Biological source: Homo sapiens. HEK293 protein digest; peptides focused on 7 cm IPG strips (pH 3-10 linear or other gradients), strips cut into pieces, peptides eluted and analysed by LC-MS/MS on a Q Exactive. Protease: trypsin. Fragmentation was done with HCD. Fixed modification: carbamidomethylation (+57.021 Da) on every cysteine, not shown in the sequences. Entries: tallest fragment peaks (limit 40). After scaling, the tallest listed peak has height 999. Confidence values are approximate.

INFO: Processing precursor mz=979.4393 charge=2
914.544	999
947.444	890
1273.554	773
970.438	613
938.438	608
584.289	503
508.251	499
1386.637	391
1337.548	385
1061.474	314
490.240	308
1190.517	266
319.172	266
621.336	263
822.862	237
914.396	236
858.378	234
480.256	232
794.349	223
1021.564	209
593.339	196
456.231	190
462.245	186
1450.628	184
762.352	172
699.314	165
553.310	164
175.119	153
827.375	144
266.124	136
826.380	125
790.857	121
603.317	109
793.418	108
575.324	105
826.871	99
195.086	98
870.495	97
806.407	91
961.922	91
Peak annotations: y1 +R 175.119, y3 +GS 319.172, y4 +H 456.231, y5 +Q 584.289, y6 +D 699.314, y7 +Q 827.375, y9 +FS 1061.474, y10 +E 1190.517, y11 +M[+15.9949] 1337.548, y12 +I 1450.628, y13^2 +H 794.349, y14^2 +G 822.862, y15^2 +A 858.378, b5 508.251, b6 +I 621.336, y11-CH4SO 1273.554, y12-CH4SO 1386.637, y13-CH4SO^2 762.352, y14-CH4SO^2 790.857, y15-CH4SO^2 826.380, b5-H2O 490.240, a5 480.256, a6 593.339, precursor-CH4SO^2 947.444, precursor-H2O^2 970.438, int(GH) 195.086, int(QH) 266.124
Matches:
#1 EIAGHIM[+15.9949]EFSQDQHGSR | very strong
Calculated monoisotopic mass: 1956.8748 Da
Mass error: -5.5 ppm
Backbone bonds with an ion: 13 of 16
Organism: Homo sapiens
Measured neutral mass: 1956.864 Da
Order not shown by the fragments: E1-I2, F9-S10, G15-S16